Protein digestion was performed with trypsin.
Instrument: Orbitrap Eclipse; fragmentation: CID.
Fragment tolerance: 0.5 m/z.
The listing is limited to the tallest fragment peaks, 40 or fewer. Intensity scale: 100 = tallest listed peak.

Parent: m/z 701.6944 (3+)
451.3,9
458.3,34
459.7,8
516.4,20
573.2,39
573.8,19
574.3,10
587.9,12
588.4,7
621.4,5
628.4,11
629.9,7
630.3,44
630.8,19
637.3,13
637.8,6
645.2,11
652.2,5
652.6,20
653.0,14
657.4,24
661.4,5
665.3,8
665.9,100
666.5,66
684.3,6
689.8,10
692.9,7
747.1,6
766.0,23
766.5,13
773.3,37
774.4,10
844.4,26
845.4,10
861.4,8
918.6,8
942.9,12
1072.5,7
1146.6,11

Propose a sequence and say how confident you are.
* (+304.21)-EALDGAGLDIAAEDPWR - 99%

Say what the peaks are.
y3 (458.3), y4 (573.2), y6 (773.3), y7 (844.4), y9 (1072.5), y12++ (657.4), b6 (861.4), b7 (918.6), b7++ (459.7), b8++ (516.4), b9 (1146.6), b9++ (573.8), b10++ (630.3), b11++ (665.9), b13++ (766.0), y5-H2O (684.3), b10-H2O++ (621.4), y6 iso1 (774.4), y7 iso1 (845.4)